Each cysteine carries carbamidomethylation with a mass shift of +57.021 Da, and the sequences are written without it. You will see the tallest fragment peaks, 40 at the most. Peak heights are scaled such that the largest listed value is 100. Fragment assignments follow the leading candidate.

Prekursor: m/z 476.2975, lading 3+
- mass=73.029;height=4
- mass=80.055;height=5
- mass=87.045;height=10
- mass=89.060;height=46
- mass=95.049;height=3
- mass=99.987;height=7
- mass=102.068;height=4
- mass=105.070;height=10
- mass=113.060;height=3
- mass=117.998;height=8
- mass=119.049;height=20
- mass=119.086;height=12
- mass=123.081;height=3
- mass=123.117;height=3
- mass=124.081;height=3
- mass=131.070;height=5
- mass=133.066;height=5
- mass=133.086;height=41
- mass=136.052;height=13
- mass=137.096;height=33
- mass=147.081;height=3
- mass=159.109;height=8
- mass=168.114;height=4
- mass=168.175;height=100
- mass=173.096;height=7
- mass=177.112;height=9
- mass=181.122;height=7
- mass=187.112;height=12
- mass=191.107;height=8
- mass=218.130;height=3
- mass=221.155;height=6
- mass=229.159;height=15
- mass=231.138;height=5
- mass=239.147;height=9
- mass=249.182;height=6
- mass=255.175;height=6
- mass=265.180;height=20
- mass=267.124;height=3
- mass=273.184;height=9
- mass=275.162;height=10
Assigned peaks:
229.159	b4++
231.138	y4++
Leading candidate: LSKKWLPIISNK
Est. probability: 0.60
Runners-up: other, 0.40

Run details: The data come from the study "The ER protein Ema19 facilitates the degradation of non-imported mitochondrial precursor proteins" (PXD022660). Species listed for the study: Chlamydomonas reinhardtii and Saccharomyces cerevisiae. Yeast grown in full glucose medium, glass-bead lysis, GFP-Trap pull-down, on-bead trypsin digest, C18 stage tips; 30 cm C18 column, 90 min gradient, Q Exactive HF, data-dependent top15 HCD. Experimental condition: material: cell lysate; medium: full medium with 2% glucose; extract: GFP-Trap co-immunoprecipitation, on-bead tryptic digest. Proteins were subjected to digestion with trypsin. The instrument in this experiment was Q Exactive HF. Fragments with a clear isotope pattern were recalculated as singly charged ions.